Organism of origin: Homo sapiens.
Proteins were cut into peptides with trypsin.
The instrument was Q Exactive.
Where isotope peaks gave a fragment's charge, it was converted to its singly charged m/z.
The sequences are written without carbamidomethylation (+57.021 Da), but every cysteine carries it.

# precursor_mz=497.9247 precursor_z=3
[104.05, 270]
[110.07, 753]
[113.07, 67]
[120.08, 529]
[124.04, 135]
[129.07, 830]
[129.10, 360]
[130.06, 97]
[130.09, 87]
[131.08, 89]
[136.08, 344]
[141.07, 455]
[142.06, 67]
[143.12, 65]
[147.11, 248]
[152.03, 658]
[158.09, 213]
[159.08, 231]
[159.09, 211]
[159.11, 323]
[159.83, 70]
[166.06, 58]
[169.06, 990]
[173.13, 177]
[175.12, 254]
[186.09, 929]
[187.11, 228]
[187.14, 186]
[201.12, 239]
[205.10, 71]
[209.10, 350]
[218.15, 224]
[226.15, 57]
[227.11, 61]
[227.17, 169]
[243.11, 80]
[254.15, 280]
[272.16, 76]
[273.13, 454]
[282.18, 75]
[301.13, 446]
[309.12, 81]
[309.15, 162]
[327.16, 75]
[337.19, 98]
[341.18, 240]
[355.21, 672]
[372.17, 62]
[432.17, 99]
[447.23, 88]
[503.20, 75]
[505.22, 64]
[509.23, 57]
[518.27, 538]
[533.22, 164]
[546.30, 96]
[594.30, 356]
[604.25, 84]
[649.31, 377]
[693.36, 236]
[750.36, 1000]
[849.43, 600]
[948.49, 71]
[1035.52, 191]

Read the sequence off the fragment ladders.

The precursor's neutral mass is 1490.752 Da, given m/z 497.9247 and charge 3+.

Take water plus a proton (19.018) as the start and read the y series from the C-terminus:
y1 147.11: +128.09 = K
y2 218.15: +71.04 = A
y3 355.21: +137.06 = H
y4 518.27: +163.06 = Y
y5 649.31: +131.04 = M
y6 750.36: +101.05 = T
y7 849.43: +99.07 = V
y8 948.49: +99.06 = V
y9 1035.52: +87.03 = S
MH+ minus the last y ion: 456.24 = a gap, left open

Stepping through the b ions from the N-terminus, beginning from a proton (1.007):
b2 186.09: +185.08 = a gap that could be A + N, or G + Q
b3 243.11: +57.02 = G

The complement of y 1035.52 lies 214.14 from b 243.11: a gap that could be L/I + T

Partial sequence: (185.08 Da)G(214.14 Da)SVVTMYHAK.

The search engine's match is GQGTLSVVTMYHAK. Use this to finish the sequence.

The gap of 185.08 is GQ, calculated 185.080.
The gap of 214.14 is TL, calculated 214.132.
The whole peptide comes to 1490.755 Da, against 1490.752 measured.

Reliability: 0.99
Labelled peaks: {"104.05": "imm M", "110.07": "imm H", "129.10": "y1-H2O", "130.09": "y1-NH3", "131.08": "int(GT-CO)", "136.08": "imm Y", "141.07": "int(GT-H2O)", "147.11": "y1", "158.09": "a2", "159.08": "int(GT)", "159.11": "int(SV-CO)", "169.06": "b2-NH3", "186.09": "b2", "187.11": "int(SV)", "201.12": "y2-NH3", "209.10": "int(HA)", "218.15": "y2", "243.11": "b3", "254.15": "int(GTL-H2O)", "272.16": "int(GTL)", "273.13": "int(YH-CO)", "301.13": "int(YH)", "355.21": "y3", "372.17": "int(YHA)", "432.17": "int(MYH)", "503.20": "int(MYHA)", "518.27": "y4", "533.22": "int(TMYH)", "649.31": "y5", "750.36": "y6", "849.43": "y7", "948.49": "y8", "1035.52": "y9"}